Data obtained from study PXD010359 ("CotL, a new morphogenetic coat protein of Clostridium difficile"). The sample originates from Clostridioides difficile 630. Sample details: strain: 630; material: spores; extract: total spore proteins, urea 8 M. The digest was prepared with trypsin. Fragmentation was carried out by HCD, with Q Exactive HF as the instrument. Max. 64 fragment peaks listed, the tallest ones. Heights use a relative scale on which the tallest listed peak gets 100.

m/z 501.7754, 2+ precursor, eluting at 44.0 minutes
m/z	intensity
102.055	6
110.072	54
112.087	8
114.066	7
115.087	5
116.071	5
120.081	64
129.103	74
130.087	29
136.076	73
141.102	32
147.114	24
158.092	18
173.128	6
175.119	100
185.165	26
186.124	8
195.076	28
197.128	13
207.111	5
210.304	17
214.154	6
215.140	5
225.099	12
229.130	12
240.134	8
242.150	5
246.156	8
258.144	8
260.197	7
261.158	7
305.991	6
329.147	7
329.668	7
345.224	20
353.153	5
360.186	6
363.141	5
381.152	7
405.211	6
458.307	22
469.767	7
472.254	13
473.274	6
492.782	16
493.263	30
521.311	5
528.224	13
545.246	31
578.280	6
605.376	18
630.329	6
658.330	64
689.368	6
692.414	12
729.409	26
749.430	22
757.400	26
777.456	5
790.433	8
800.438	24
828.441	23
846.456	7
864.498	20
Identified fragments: 112.087 -> R-NH3 immonium; 120.081 -> F immonium; 158.092 -> y1-NH3; 175.119 -> y1; 229.130 -> y2-NH3; 246.156 -> y2; 261.158 -> int(FL); 329.668 -> b6 2+; 345.224 -> y3; 381.152 -> b4-NH3; 405.211 -> int(GSFL); 458.307 -> y4; 493.263 -> prec-NH3 2+; 528.224 -> b5-NH3; 545.246 -> b5; 605.376 -> y5; 658.330 -> b6; 692.414 -> y6; 729.409 -> a7; 749.430 -> y7; 757.400 -> b7; 800.438 -> a8; 828.441 -> b8; 846.456 -> y8
First choice: RD[Dehydrated]GSFLVAR
Estimated probability: 90%
Mods: dehydration on D2
Chemical formula: C44H71N15O12
Calculated mass: 1001.5407 Da
Error: -4.4 ppm
Bonds covered: 8 of 8
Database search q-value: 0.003